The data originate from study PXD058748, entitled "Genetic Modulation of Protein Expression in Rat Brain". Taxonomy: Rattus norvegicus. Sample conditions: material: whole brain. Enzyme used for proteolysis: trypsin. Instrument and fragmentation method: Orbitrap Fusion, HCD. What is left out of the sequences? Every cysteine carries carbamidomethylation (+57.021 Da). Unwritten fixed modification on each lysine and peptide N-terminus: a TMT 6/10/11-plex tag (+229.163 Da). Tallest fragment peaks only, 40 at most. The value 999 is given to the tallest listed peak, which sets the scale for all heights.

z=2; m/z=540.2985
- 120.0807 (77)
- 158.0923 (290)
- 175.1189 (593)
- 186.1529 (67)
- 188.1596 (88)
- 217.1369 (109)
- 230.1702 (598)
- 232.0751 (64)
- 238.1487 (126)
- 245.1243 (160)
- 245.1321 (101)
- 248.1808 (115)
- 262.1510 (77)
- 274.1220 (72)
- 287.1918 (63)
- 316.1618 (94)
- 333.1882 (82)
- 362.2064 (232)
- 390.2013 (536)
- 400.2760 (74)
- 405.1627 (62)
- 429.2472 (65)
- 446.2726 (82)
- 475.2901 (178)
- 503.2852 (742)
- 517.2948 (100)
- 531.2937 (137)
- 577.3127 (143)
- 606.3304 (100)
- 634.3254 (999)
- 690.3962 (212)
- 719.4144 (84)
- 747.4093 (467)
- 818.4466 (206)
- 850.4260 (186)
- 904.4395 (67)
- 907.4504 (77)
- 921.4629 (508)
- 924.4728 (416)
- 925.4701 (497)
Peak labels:
m/z 175.1189: y1 +R
m/z 262.1510: y2 +S
m/z 333.1882: y3 +A
m/z 446.2726: y4 +L
m/z 577.3127: y5 +M
m/z 690.3962: y6 +I
m/z 390.2013: b1 +C
m/z 503.2852: b2 +I
m/z 634.3254: b3 +M
m/z 747.4093: b4 +L
m/z 818.4466: b5 +A
m/z 158.0923: y1-NH3
m/z 245.1243: y2-NH3
m/z 316.1618: y3-NH3
m/z 429.2472: y4-NH3
m/z 362.2064: a1
m/z 475.2901: a2
m/z 606.3304: a3
m/z 719.4144: a4
m/z 531.2937: prec-H2O^2+
m/z 217.1369: internal IM-CO
m/z 245.1321: internal IM
m/z 230.1702: intact tag
Rank 1: CIMLASR [50%]; CLMLASR [50%]
Leucine and isoleucine cannot be told apart here.
Observed mass: 1078.582 Da